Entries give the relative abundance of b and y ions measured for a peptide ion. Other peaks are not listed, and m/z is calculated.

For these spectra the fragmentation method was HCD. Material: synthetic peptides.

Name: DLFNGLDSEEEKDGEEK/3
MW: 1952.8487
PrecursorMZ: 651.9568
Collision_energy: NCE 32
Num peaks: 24
147.1128 25 y1
229.1183 100 b2
276.1554 36 y2
376.1867 10 b3
405.1980 2 y3
462.2195 45 y4
482.2169 2 y8^2
546.7382 4 y9^2
547.2511 10 b5
577.2464 33 y5
590.2542 42 y10^2
647.7677 65 y11^2
704.3098 22 y12^2
705.3414 29 y6
732.8204 96 y13^2
789.8419 85 y14^2
834.3840 26 y7
863.3761 67 y15^2
963.4266 29 y8
1092.4691 17 y9
1179.5012 40 y10
1294.5281 50 y11
1407.6122 5 y12
1464.6337 8 y13

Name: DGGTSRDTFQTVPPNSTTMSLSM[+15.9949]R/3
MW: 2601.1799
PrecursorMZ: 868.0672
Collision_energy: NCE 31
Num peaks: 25
173.0557 1 b2
175.1190 2 y1
230.0771 1 b3
331.1248 2 b4
409.1864 2 y3
469.2041 1 b9^2
533.2334 3 b10^2
574.2579 2 b6
583.7573 8 b11^2
609.3025 2 y5
620.7867 9 y11^2
669.3130 100 y12^2
689.2849 1 b7
740.3430 2 y6
790.3326 6 b8
841.3906 3 y7
937.4010 12 b9
942.4383 1 y8
1029.4703 2 y9
1065.4596 7 b10
1143.5133 3 y10
1166.5072 12 b11
1240.5660 6 y11
1265.5757 33 b12
1337.6188 33 y12

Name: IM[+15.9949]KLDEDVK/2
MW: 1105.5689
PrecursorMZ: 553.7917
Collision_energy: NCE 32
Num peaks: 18
147.1128 40 y1
246.1812 100 y2
261.1267 19 b2
361.2082 6 y3
389.2217 9 b3
423.7320 10 y7^2
431.2048 3 b7^2
490.2508 15 y4
497.2497 54 y8^2
502.3058 6 b4
605.2777 25 y5
617.3327 7 b5
718.3618 50 y6
746.3753 2 b6
846.4567 91 y7
861.4022 21 b7
960.4706 3 b8
993.4921 9 y8

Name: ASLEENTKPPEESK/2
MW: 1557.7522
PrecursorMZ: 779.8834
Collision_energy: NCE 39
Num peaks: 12
147.1128 6 y1
159.0764 6 b2
234.1448 11 y2
363.1874 3 y3
401.2031 3 b4
492.2300 2 y4
589.2828 15 y5
686.3356 100 y6
745.3363 2 b7
814.4305 7 y7
915.4782 4 y8
1029.5211 5 y9

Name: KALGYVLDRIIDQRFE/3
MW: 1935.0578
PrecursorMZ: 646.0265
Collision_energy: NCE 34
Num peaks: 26
148.0604 5 y1
200.1394 10 b2
295.1288 3 y2
313.2234 6 b3
370.2449 2 b4
451.2299 2 y3
508.7980 3 b9^2
533.3082 3 b5
538.7960 25 y8^2
565.3400 1 b10^2
579.2885 89 y4
596.3094 3 y9^2
621.8821 1 b11^2
632.3766 2 b6
652.8515 8 y10^2
679.3956 12 b12^2
694.3155 5 y5
702.3857 14 y11^2
783.9174 15 y12^2
807.3995 3 y6
812.4281 69 y13^2
860.4876 3 b8
868.9702 97 y14^2
904.4887 100 y15^2
920.4836 4 y7
1076.5847 2 y8

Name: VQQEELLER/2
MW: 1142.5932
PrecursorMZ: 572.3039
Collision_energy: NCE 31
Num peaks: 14
175.1190 8 y1
228.1343 32 b2
304.1616 9 y2
356.1928 4 b3
417.2456 13 y3
458.7404 2 y7^2
485.2354 1 b4
522.7697 5 y8^2
530.3297 13 y4
614.2780 1 b5
659.3723 15 y5
788.4149 32 y6
916.4734 100 y7
1044.5320 4 y8

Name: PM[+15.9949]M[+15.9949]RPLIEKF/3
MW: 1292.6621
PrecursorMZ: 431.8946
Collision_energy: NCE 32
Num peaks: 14
166.0863 100 y1
245.0954 17 b2
274.6196 8 b4^2
294.1812 25 y2
323.1460 4 b5^2
379.6880 35 b6^2
423.2238 11 y3
436.2301 16 b7^2
500.7513 6 b8^2
525.2943 14 y8^2
536.3079 6 y4
598.8120 7 y9^2
758.3688 10 b6
871.4528 6 b7

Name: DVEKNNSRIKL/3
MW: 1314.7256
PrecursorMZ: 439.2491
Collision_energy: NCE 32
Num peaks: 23
132.1019 26 y1
215.1026 39 b2
260.1969 14 y2
308.7107 1 y5^2
344.1452 3 b3
365.7321 2 y6^2
373.2809 3 y3
422.7536 15 y7^2
472.2332 16 b8^2
472.2402 16 b4
486.8011 62 y8^2
528.7753 4 b9^2
529.3820 5 y4
551.3224 100 y9^2
586.2831 2 b5
592.8228 23 b10^2
600.8566 6 y10^2
616.4141 11 y5
700.3260 1 b6
730.4570 16 y6
844.4999 39 y7
943.4592 1 b8
1056.5432 1 b9

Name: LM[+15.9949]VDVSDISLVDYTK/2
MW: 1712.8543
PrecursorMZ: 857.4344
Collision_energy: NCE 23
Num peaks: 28
147.1128 3 y1
248.1605 6 y2
261.1267 78 b2
360.1952 28 b3
411.2238 13 y3
475.2221 41 b4
526.2507 26 y4
574.2905 28 b5
620.3270 1 y11^2
625.3192 11 y5
661.3225 7 b6
727.3747 1 y13^2
738.4033 9 y6
776.3495 9 b7
800.8924 10 y14^2
825.4352 64 y7
889.4335 10 b8
938.5193 16 y8
976.4656 2 b9
1053.5463 24 y9
1089.5497 3 b10
1140.5782 100 y10
1188.6180 5 b11
1239.6467 24 y11
1303.6450 3 b12
1354.6737 53 y12
1453.7421 84 y13
1466.7084 1 b13

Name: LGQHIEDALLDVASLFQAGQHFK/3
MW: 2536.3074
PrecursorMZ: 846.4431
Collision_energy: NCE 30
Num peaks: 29
147.1128 7 y1
171.1128 55 b2
294.1812 13 y2
431.2401 14 y3
436.2303 9 b4
481.7458 10 y8^2
489.2562 14 b9^2
545.7982 7 b10^2
549.3143 13 b5
559.2987 7 y4
581.8038 8 y10^2
603.3117 100 b11^2
616.3202 18 y5
617.3224 12 y11^2
652.8459 30 b12^2
666.8566 7 y12^2
687.3573 23 y6
688.3644 24 b13^2
815.4158 21 y7
864.4210 27 b8
962.4843 53 y8
977.5051 41 b9
1075.5684 14 y9
1090.5891 17 b10
1162.6003 42 y10
1205.6161 36 b11
1233.6375 32 y11
1375.7216 7 b13
1447.7328 9 y13

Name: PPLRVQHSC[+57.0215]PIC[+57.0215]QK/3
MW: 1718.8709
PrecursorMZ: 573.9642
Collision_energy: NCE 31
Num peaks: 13
147.1128 21 y1
414.7456 4 b7^2
435.2020 11 y3
458.2616 11 b8^2
538.2769 19 b9^2
643.3453 15 b11^2
645.3389 25 y5
691.4250 5 b6
723.3607 6 b12^2
763.3900 7 y12^2
811.9163 100 y13^2
828.4839 4 b7
892.4016 6 y7